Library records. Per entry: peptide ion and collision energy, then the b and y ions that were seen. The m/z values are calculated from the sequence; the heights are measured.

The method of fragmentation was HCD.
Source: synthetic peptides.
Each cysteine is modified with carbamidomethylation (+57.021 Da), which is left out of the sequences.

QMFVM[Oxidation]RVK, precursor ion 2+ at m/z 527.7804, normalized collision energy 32
147.113 26 y1+
246.181 8 y2+
260.106 33 b2+
275.163 2 y4++
324.697 14 y5++
398.231 33 y6++
402.282 27 y3+
405.193 4 b6++
407.175 16 b3+
454.728 33 b7++
463.751 16 y7++
506.243 1 b4+
549.318 60 y4+
648.386 54 y5+
795.455 100 y6+
809.380 2 b6+
926.495 14 y7+

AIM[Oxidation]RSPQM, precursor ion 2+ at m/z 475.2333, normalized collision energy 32
150.058 36 y1+
185.128 43 b2+
244.636 2 b4++
278.117 5 y2+
288.152 15 b5++
332.164 5 b3+
336.679 14 b6++
375.170 15 y3+
400.708 8 b7++
439.715 5 y7++
462.202 5 y4+
488.265 16 b4+
575.297 39 b5+
618.303 28 y5+
672.350 5 b6+
765.338 100 y6+
800.408 28 b7+

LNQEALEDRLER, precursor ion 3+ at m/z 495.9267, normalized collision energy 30
175.119 13 y1+
228.134 17 b2+
287.177 9 y4++
344.690 12 y5++
356.193 3 b3+
409.212 13 y6++
417.246 2 y3+
465.754 23 y7++
501.272 61 y8++
565.794 50 y9++
573.347 6 y4+
629.823 95 y10++
686.844 100 y11++
688.374 2 y5+

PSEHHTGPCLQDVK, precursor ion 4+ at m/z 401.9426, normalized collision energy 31
147.113 53 y1+
185.092 10 b2+
245.137 1 y4++
246.181 78 y2+
294.630 5 b5++
314.135 5 b3+
345.154 9 b6++
361.208 36 y3+
373.664 100 b7++
422.191 44 b8++
431.212 38 y11+++
451.194 10 b4+
489.267 42 y4+
502.206 60 b9++
558.748 4 b10++
588.253 15 b5+
602.351 30 y5+
689.300 6 b6+
746.322 26 b7+
762.381 3 y6+
1003.405 3 b9+

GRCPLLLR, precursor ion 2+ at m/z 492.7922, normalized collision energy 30
175.119 100 y1+
214.130 25 b2+
288.203 14 y2+
292.652 5 b5++
306.216 4 y5++
349.194 11 b6++
374.160 17 b3+
386.231 22 y6++
401.287 9 y3+
405.736 4 b7++
464.281 5 y7++
514.371 8 y4+
584.297 23 b5+
611.424 84 y5+
697.381 60 b6+
771.455 63 y6+
810.465 51 b7+

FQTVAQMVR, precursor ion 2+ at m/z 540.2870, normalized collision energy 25
175.119 4 y1+
274.187 3 y2+
276.134 45 b2+
377.182 9 b3+
405.228 5 y3+
466.753 3 y8++
533.286 9 y4+
604.324 28 y5+
703.392 25 y6+
804.440 100 y7+
932.498 3 y8+

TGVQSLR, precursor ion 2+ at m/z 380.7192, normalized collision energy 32
159.076 34 b2+
175.119 31 y1+
252.150 3 y4++
258.145 8 b3+
288.203 5 y2+
375.235 46 y3+
503.294 100 y4+
602.362 35 y5+
659.383 48 y6+

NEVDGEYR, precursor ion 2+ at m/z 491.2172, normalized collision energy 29
175.119 5 y1+
244.093 61 b2+
320.140 2 y5++
338.182 16 y2+
343.161 18 b3+
369.674 1 y6++
458.188 1 b4+
467.225 3 y3+
524.246 48 y4+
639.273 100 y5+
738.342 98 y6+
867.384 4 y7+

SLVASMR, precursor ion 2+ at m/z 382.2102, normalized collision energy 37
175.119 83 y1+
201.123 54 b2+
306.159 6 y2+
393.191 26 y3+
464.229 90 y4+
563.297 100 y5+

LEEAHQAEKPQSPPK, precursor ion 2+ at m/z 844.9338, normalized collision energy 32
147.113 6 y1+
243.134 13 b2+
244.166 27 y2+
341.218 100 y3+
372.177 9 b3+
428.250 20 y4+
443.214 4 b4+
555.301 4 y10++
580.273 26 b5+
623.831 39 y11++
653.362 46 y6+
659.349 15 y12++
708.331 35 b6+
723.870 22 y13++
779.368 20 b7+
781.457 15 y7+
788.392 5 y14++
908.411 21 b8+
910.499 11 y8+
981.536 36 y9+
1036.506 18 b9+
1109.595 28 y10+
1133.559 4 b10+
1246.654 14 y11+
1261.617 14 b11+
1348.649 24 b12+
1446.734 5 y13+

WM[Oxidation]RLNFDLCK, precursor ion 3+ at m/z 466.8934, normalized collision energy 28
147.113 8 y1+
302.157 1 b4++
307.143 13 y2+
341.665 2 y5++
359.179 3 b5++
420.228 18 y3+
490.223 7 b3+
533.279 16 y8++
535.254 15 y4+
546.768 2 b8++
603.307 6 b4+
606.797 100 y9++
626.784 1 b9++
682.323 12 y5+
717.350 3 b5+
796.366 4 y6+
979.445 2 b7+
1092.530 1 b8+

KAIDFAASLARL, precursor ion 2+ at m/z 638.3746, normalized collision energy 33
132.102 8 y1+
200.139 58 b2+
288.203 8 y2+
313.223 58 b3+
359.240 12 y3+
428.250 47 b4+
472.324 10 y4+
482.267 3 y9++
559.356 33 y5+
572.827 12 b11++
575.319 15 b5+
630.393 65 y6+
646.356 10 b6+
701.430 78 y7+
717.393 8 b7+
804.425 3 b8+
848.499 85 y8+
963.526 100 y9+
1076.610 65 y10+
1147.647 43 y11+